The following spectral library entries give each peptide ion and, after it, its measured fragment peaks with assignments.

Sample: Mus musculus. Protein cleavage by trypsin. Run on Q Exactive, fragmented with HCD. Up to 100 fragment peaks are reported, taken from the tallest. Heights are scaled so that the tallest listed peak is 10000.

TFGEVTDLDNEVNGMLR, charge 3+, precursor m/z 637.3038
```text
120.081=6226 <imm(F)>
123.080=432
129.102=2113
130.051=247
130.066=309
130.087=580
133.086=1526
136.076=3396
141.102=352
143.118=627
147.112=1494
155.081=335
155.118=396
158.093=381 <y1-NH3+>
169.084=307
169.133=1278
173.128=1120
175.119=3008 <y1+>
177.112=367
183.113=1385
186.124=428
187.071=632
187.170=332
189.798=277
197.128=1167
199.108=352
199.181=390
200.104=303
201.123=10000
204.134=1406
215.138=421
216.332=1733
217.080=487
221.129=4336 <a2+>
227.102=571
227.175=388
229.119=3540
243.133=544
244.093=486
249.122=1360 <b2+>
254.835=265
271.175=295 <y2-NH3+>
277.117=317
286.139=360 <int. GEV>
288.203=1252 <y2+>
302.301=399
303.201=387
310.177=273
334.140=350 <int. FGE>
358.159=1370
435.186=572 <b4+>
436.232=505
476.265=1035 <y4+>
499.263=341
516.283=1162
534.254=385 <b5+>
573.280=1078 <y5-NH3+>
576.309=631
590.218=383
590.309=5337 <y5+>
602.779=294
629.370=1268
639.356=306
687.355=423
689.384=4680 <y6+>
786.420=533
793.444=1132
802.474=1555
818.410=1401 <y7+>
879.458=643
915.440=468 <y8-NH3+>
932.448=515 <y8+>
989.568=1207
1009.494=387
1043.465=343
1047.490=600 <y9+>
```
Confidence: 99%

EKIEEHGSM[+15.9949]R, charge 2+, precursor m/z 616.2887
```text
128.082=4678
129.102=10000
131.810=664
136.021=653
145.201=670
161.915=761
168.632=632
175.119=1160 <y1+>
178.052=793
189.088=771
200.103=1337
210.025=1014
215.029=731
215.572=2815
215.603=3628
216.413=854
222.124=1237
240.134=8154 <b2-H2O+>
258.144=1757 <b2+>
271.013=732
302.137=802 <y5++>
302.298=776
302.331=1123
312.151=707
335.207=1136
353.218=1710 <b3-H2O+>
369.176=784
371.228=2913 <b3+>
402.209=3687 <y4-CH4SO+>
414.186=699
429.207=1003
446.224=1428
455.727=941
466.207=877 <y4+>
539.270=5581 <y5-CH4SO+>
552.274=788
575.285=4248
584.293=948 <prec-CH4SO++>
603.264=1571 <y5+>
668.308=3743 <y6-CH4SO+>
732.317=1102 <y6+>
748.359=1389 <b6-H2O+>
797.355=9805 <y7-CH4SO+>
861.353=1561 <y7+>
910.435=7095 <b8+>
974.435=1118 <y8+>
```
Confidence: 99%

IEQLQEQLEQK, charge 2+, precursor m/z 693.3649
```text
120.081=5615
129.066=1747
129.102=4302 <y1-H2O+>
130.087=1858 <y1-NH3+>
133.044=713
136.076=9609
147.113=3062 <y1+>
157.133=3699
158.093=764
171.076=686
173.129=880
175.119=7910
185.129=3096
193.097=10000
197.129=2085
198.088=696
199.071=1304
201.123=770
207.113=2996
209.140=1805
212.066=661
212.103=1620
214.156=835
215.139=5396 <a2+>
217.082=1937
217.444=1560
221.091=3625
225.123=747 <b2-H2O+>
226.118=3335
229.093=2119
230.114=681
232.141=684
235.108=1658
237.136=696
240.098=2969
241.081=679
242.150=2483
243.133=3794 <b2+>
244.166=2295
245.077=2158
246.157=1461
257.160=1935 <y2-H2O+>
258.114=3291
258.145=3123 <y2-NH3+>
275.171=1909 <y2+>
283.140=841
290.113=2410
308.124=1951
327.167=718
353.181=2568 <b3-H2O+>
359.237=2573
361.219=730
369.142=1573
371.193=4136 <b3+>
386.203=2407 <y3-H2O+>
409.186=748
476.245=3064
481.238=837
482.225=2253
499.248=726
517.298=2129 <y4+>
542.771=802
551.281=884
575.314=1666
577.293=8677
598.283=910
610.285=757
628.325=1677 <y5-NH3+>
630.312=2444
645.349=1236 <y5+>
676.362=7603
704.354=2183
756.426=796
774.399=2329 <y6+>
775.399=3843
812.463=2520
813.459=4424
823.427=2927
834.426=2274
842.437=650
867.443=642
876.441=8247
883.505=678
884.499=3862
885.435=2230 <y7-NH3+>
902.461=2396 <y7+>
910.463=5962
954.537=1573
955.546=2974
987.481=1367
997.493=2235
1004.496=2324
1015.539=2445 <y8+>
1026.578=750
1027.558=1564
1101.552=5918
1126.575=651 <y9-NH3+>
1130.543=2151
1131.558=2766
1160.548=687
```
Confidence: 99%

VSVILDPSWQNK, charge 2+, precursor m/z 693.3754
```text
120.081=4678
129.102=3999 <y1-H2O+>
130.065=2437
130.086=2861 <y1-NH3+>
131.082=453
132.081=2173
133.043=1364
136.076=4583
141.103=479
147.113=2861 <y1+>
156.080=498
158.093=427
159.077=1780
159.092=7534 <imm(W)>
159.113=1912 <a2+>
169.097=2339 <b2-H2O+>
169.134=1196
170.060=1703
171.113=413
173.129=1545
175.119=2734
183.114=409
184.072=435
185.092=454
185.165=3909
187.089=514
187.108=2961 <b2+>
187.145=1530
197.129=688
199.107=412
199.181=1682
200.140=1175
201.124=1664
202.084=457
209.128=413
211.145=587
213.088=506
213.160=2998
215.140=1082
218.150=1508
223.143=461
226.120=426
227.139=655
227.175=1117
228.135=1031
229.119=420
233.094=546
241.082=447
243.110=634
243.135=447
248.071=685
253.091=457
261.157=1414 <y2+>
262.152=4275
268.166=6079 <b3-H2O+>
272.160=1997
275.081=586
282.110=449 <int. DPS-H2O>
282.182=1304 <int. SVI-H2O>
286.177=1962 <b3+>
300.119=573 <int. DPS>
300.191=676 <int. SVI>
302.303=661
342.202=505 <int. ILD>
343.140=487
354.172=436
371.211=571
371.263=501
372.190=1862 <y3-NH3+>
388.205=458
389.214=568 <y3+>
390.213=1506
406.170=626
499.229=1305 <int. PSWQ>
537.285=1329
575.293=1583 <y4+>
596.249=459
604.262=486
607.289=598
614.257=570
662.330=537 <y5+>
666.333=418
727.344=437
741.367=459 <y6-H2O+>
742.355=1471 <y6-NH3+>
749.382=1257
759.379=10000 <y6+>
770.354=1136
795.383=642
853.392=406
871.385=2312
874.405=1687 <y7+>
909.414=1344
913.490=418
987.496=1687 <y8+>
1000.443=3037
1037.468=604
1100.569=478 <y9+>
1113.531=1786
1183.611=419
```
Confidence: 99%

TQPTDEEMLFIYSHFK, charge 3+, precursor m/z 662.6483
```text
120.081=3276 <imm(F)>
129.102=1333 <y1-H2O+>
130.086=520 <y1-NH3+>
133.086=384
136.064=321
136.076=10000 <imm(Y)>
147.113=1333 <y1+>
155.082=880
155.220=210
159.092=290
171.113=2048
173.093=1760
173.129=543
175.119=355
178.050=443
186.089=291
189.069=231
193.097=238
195.077=2639
199.071=278
199.109=933
201.086=1740
207.122=236
213.087=309 <b2-NH3+>
217.082=974
218.149=1127
219.112=359
225.098=454
228.134=295
230.113=3120 <b2+>
233.165=348
235.118=1282
245.076=324
249.160=1260
257.141=385
259.093=366
261.159=387
267.117=1335
277.003=231
277.155=465 <y2-NH3+>
285.134=1008
294.181=1283 <y2+>
295.109=523
296.124=881 <int. PTD-H2O>
302.294=337
302.329=443
314.134=1578 <int. PTD>
322.758=226
336.136=465
346.127=284
352.133=513
364.149=1564
370.149=341 <int. YSH-H2O>
372.167=365 <int. SHF>
374.117=520 <int. DEE>
388.159=401 <int. YSH>
415.185=367
422.237=1647
431.243=2017 <y3+>
434.940=252
443.173=1602
454.180=304
473.255=268
477.238=448
518.271=1556 <y4+>
526.211=247 <b5-NH3+>
532.283=518
533.280=283
535.226=385 <int. YSHF>
553.280=1506
554.207=379
554.297=380
572.224=1993
573.221=354
620.319=435
627.261=504
647.309=451
648.301=309
681.336=3054 <y5+>
703.264=1205 <int. PTDEEM>
716.346=2223
760.391=1154
783.312=329 <b7-H2O+>
788.351=361
794.419=2074 <y6+>
796.396=289
816.342=463
847.386=1470
873.469=369
941.496=2023 <y7+>
942.484=1350
963.414=331
1054.566=1539 <y8+>
1067.470=978
1107.595=1047
1185.615=951 <y9+>
1221.706=237
1558.695=391
1816.301=241
```
Confidence: 99%